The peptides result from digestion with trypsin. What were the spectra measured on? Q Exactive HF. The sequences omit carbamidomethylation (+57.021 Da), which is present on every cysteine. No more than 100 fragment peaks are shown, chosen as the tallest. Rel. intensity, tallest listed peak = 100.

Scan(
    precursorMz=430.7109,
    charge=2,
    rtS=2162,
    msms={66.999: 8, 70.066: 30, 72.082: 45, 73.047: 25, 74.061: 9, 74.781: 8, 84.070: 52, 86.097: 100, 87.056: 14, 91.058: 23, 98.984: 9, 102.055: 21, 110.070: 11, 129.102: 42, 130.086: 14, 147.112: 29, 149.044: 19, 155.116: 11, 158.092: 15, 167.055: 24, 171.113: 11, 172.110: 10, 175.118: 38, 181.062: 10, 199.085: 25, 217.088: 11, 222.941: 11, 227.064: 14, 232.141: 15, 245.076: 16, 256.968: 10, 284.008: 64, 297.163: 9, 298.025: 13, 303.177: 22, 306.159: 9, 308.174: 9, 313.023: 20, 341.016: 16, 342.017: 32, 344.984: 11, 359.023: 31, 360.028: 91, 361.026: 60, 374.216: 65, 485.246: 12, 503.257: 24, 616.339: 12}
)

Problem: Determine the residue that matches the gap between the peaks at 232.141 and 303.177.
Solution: The gap equals 71.036 and corresponds to alanine (A), which has a residue mass of 71.037.

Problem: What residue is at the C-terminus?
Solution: Arginine, written R.

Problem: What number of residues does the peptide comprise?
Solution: 8 residues in total.

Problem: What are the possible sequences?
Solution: EDIEAAGR
Assignment confidence: confident

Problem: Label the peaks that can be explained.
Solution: {"L/I immonium": 86.10, "a1": 102.06, "y1-NH3": 158.09, "y1": 175.12, "b2-H2O": 227.06, "y2": 232.14, "b2": 245.08, "y3": 303.18, "y4": 374.22, "y5-H2O": 485.25, "y5": 503.26, "y6": 616.34}